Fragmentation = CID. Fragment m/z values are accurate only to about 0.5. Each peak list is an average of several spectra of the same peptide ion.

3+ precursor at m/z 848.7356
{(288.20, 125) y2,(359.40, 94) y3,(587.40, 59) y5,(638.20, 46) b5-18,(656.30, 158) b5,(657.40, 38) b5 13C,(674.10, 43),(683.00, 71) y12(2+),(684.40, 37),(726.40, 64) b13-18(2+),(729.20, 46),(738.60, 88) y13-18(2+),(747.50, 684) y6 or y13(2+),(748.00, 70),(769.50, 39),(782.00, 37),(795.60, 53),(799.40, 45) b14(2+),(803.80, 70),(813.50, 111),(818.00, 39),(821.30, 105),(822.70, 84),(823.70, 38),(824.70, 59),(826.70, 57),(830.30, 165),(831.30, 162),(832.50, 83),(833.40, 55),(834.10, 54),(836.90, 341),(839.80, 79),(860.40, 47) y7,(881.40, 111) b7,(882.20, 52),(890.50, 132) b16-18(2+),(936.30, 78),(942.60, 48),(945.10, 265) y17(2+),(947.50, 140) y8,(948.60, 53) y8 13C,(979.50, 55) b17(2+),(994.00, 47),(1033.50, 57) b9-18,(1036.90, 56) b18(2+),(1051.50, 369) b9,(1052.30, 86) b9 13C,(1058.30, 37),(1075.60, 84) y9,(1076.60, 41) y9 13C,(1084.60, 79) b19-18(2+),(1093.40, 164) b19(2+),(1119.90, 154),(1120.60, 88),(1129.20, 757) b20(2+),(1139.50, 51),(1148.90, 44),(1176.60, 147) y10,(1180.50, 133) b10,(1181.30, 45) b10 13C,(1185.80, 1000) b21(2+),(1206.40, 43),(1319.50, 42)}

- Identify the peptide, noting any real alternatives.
  #1 FTYDEPQGIESTTQSIC[+57.0215]DLALR, probability 0.99

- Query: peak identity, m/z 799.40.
  mz=799.40; ion=b14(2+); description=the first 14 residues (FTYDEPQGIESTTQ), charge 2+

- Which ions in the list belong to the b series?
  b5, b7, b9, b10, b14, b17, b18, b19, b20 and b21.